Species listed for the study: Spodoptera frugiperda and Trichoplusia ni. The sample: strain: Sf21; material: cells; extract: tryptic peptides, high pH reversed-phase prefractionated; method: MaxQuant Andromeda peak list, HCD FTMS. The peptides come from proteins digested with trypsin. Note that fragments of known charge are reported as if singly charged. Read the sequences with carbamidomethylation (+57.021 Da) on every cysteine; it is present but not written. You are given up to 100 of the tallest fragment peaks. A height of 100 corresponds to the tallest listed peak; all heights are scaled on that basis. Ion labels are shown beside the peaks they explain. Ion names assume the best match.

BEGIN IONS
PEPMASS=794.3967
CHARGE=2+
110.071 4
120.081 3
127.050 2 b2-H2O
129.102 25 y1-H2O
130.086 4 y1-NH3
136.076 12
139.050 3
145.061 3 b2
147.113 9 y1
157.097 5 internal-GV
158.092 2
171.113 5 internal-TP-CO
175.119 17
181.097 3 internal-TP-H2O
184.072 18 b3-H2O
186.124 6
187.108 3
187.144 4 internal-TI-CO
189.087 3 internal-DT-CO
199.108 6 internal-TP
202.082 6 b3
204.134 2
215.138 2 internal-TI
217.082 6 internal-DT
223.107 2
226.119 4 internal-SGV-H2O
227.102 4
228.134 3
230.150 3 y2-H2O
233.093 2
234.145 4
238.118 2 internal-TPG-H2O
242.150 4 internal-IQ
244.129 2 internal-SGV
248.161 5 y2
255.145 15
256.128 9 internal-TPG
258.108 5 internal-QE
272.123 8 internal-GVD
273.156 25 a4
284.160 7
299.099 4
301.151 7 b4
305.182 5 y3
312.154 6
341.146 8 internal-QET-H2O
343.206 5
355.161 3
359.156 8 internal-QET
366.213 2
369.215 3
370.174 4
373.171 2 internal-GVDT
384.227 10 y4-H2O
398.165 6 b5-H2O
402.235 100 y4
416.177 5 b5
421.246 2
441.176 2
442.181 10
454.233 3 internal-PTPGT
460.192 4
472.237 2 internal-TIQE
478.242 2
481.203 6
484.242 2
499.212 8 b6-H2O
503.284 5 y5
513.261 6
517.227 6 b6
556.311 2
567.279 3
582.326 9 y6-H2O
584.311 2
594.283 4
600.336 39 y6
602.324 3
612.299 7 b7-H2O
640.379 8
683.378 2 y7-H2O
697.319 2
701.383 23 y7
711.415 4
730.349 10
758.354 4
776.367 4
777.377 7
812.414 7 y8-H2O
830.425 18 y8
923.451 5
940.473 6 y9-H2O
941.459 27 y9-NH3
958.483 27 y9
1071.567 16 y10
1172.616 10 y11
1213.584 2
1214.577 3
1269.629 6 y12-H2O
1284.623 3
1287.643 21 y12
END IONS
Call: GSGVDTIQETPTPGTK
Reliability: 99%
Modifications: none; Intensity explained: 72%